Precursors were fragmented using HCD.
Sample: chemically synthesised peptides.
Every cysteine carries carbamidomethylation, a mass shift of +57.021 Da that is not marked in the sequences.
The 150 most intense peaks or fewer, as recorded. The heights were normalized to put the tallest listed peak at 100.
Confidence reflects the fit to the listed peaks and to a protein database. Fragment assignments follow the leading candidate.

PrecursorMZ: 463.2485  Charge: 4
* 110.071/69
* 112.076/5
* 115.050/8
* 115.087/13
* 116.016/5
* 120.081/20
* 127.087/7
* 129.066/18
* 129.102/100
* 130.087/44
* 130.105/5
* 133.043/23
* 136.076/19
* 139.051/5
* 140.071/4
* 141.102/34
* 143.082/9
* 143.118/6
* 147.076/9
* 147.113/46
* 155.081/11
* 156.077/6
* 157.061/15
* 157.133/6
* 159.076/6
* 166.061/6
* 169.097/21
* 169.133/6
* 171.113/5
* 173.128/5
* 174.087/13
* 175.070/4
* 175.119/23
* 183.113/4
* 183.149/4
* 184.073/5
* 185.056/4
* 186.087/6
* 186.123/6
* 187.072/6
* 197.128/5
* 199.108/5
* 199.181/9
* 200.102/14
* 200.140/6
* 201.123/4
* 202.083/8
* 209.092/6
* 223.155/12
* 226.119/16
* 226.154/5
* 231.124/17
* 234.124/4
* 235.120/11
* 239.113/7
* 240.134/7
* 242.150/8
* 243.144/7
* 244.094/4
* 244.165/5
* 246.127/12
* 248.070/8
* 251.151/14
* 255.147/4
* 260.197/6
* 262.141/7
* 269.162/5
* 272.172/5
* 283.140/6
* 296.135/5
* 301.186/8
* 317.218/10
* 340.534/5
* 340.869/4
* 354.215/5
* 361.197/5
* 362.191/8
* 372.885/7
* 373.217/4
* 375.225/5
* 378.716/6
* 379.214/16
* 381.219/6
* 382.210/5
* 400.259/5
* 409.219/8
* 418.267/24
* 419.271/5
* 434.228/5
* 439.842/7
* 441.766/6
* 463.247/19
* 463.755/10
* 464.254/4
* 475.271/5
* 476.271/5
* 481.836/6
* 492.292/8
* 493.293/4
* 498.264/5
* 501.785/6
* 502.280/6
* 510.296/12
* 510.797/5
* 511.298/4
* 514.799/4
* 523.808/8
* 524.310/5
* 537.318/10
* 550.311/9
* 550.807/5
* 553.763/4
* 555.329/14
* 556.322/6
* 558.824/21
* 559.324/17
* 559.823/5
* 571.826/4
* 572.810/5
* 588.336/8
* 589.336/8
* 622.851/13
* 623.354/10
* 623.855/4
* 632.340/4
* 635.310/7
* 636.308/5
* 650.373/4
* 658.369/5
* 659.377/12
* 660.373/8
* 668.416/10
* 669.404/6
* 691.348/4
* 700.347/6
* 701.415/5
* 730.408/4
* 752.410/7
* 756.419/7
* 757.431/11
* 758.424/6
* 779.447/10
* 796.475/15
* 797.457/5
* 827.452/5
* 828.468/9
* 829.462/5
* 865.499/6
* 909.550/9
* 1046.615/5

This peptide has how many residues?
Residues: 16.

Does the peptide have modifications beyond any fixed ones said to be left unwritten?
Nope.

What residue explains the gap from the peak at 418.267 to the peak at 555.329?
Measured gap 137.062 versus residue mass 137.059: a match to histidine (H).

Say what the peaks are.
- 147.11: y1+
- 260.20: y2+
- 317.22: y3+
- 418.27: y4+
- 555.33: y5+
- 668.42: y6+
- 796.48: y7+
- 909.55: y8+
- 1046.62: y9+
- 523.81: y9++
- 701.42: y12++
- 550.31: y14+++
- 202.08: b2+
- 129.10: y1-H2O+
- 130.09: y1-NH3+
- 400.26: y4-H2O+
- 201.12: y4-NH3++
- 537.32: y5-H2O+
- 269.16: y5-H2O++
- 779.45: y7-NH3+
- 514.80: y9-H2O++
- 184.07: b2-H2O+
- 185.06: b2-NH3+
- 174.09: a2+
- 463.25: p++++
- 296.14: int. HTG
- 409.22: int. IHTG
- 492.29: int. HIQI
- 493.29: int. LNKH
- 110.07: H immonium
- 133.04: C(cam) immonium
- 130.11: y1-H2O+ M+1
- 419.27: y4+ M+1
- 524.31: y9++ M+1

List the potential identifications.
- NSSCLNKHIQIHTGIK 99%

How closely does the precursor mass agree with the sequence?
Calc. m/z 463.2480, error +1.1 ppm.

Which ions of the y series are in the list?
y1, y2, y3, y4, y5, y6, y7, y8, y9, y12 and y14.

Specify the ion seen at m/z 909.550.
The ion y8+ gives the peak at m/z 909.550; it corresponds to the last 8 residues (IQIHTGIK), charge 1+.